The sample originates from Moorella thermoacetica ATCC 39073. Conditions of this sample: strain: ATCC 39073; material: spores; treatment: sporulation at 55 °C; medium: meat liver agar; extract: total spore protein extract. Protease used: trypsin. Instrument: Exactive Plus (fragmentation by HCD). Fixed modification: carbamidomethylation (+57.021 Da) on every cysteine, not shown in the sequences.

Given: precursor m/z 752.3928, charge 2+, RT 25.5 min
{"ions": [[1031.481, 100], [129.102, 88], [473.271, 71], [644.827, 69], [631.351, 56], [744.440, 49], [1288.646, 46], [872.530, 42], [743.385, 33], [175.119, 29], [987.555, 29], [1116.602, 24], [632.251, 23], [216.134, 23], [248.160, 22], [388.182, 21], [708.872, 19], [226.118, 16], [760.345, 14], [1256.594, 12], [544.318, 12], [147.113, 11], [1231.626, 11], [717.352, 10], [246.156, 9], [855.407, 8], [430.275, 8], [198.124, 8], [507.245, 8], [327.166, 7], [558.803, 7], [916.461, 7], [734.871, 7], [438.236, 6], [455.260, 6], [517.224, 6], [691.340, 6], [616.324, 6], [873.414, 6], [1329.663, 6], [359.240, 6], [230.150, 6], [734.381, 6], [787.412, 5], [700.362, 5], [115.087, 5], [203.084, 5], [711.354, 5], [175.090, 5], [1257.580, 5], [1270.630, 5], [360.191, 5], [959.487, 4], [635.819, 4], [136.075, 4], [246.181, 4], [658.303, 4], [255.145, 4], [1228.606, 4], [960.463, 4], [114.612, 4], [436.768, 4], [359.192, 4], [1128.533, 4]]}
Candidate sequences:
1. SKGDEDKLSNALAR (firm, 99%)
Theoretical neutral mass: 1502.7689 Da
Explained intensity: 55%
Bond coverage: 13 of 13
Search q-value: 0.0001
Fragment annotation:
| m/z | ion |
|---|---|
| 175.12 | y1+ |
| 198.12 | b2-H2O+ |
| 216.13 | b2+ |
| 246.16 | y2+ |
| 255.15 | b3-H2O+ |
| 359.24 | y3+ |
| 388.18 | b4+ |
| 430.28 | y4+ |
| 436.77 | y8++ |
| 517.22 | b5+ |
| 544.32 | y5+ |
| 558.80 | y10++ |
| 631.35 | y6+ |
| 632.25 | b6+ |
| 635.82 | y12-H2O++ |
| 644.83 | y12++ |
| 700.36 | y13-NH3++ |
| 708.87 | y13++ |
| 743.39 | precursor-H2O++ |
| 744.44 | y7+ |
| 760.35 | b7+ |
| 872.53 | y8+ |
| 960.46 | b9+ |
| 987.56 | y9+ |
| 1116.60 | y10+ |
| 1231.63 | y11+ |
| 1270.63 | y12-H2O+ |
| 1288.65 | y12+ |
| 1329.66 | b13+ |
Probably co-isolated: AMISRVEEDPQTK, charge 2, m/z 752.37; its peaks: y1+ 147.11, b2+ 203.08, y2+ 248.16, y4+ 473.27, b7+ 787.41, b9+ 1031.48, b10+ 1128.53, b11+ 1256.59